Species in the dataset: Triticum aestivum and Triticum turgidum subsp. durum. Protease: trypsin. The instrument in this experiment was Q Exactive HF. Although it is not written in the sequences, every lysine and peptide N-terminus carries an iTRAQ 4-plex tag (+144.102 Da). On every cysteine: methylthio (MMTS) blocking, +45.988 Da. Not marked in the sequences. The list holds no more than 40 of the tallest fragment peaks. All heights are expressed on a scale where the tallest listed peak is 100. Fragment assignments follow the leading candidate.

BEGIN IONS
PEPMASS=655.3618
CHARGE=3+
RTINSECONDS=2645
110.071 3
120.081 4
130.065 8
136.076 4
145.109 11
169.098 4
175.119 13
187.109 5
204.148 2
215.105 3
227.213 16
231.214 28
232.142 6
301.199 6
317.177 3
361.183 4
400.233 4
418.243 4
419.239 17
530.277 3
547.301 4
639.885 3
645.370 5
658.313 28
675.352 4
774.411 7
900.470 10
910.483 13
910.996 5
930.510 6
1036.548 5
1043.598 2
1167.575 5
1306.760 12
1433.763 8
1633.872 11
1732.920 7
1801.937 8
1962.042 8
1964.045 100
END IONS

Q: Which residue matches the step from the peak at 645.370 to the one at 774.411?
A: The spacing of 129.041 matches glutamate (E), whose residue mass is 129.043.

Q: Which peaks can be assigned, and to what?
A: 175.119 [y1+ +R], 361.183 [y3+ +GE], 658.313 [y6+ +PAE], 930.510 [y7+ +K], 1043.598 [y8+ +L], 1433.763 [y11+ +NEF], 1633.872 [y13+ +SI], 1732.920 [y14+ +V], 232.142 [b1+ +S], 418.243 [b3+ +VS], 645.370 [b5+ +IN], 774.411 [b6+ +E], 1306.760 [b9+ +FLK], 400.233 [b3-H2O+], 204.148 [a1+], 120.081 [Imm-F], 145.109 [intact tag]

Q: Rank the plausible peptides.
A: {"SVSINEFLKPAEGER": 0.99}

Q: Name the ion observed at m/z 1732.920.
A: m/z 1732.920 represents y14+, namely the last 14 residues (VSINEFLKPAEGER), charge 1+.

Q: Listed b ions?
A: b1, b3, b5, b6 and b9.

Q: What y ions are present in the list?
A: y1, y3, y6, y7, y8, y11, y13 and y14.

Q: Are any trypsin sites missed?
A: No missed sites.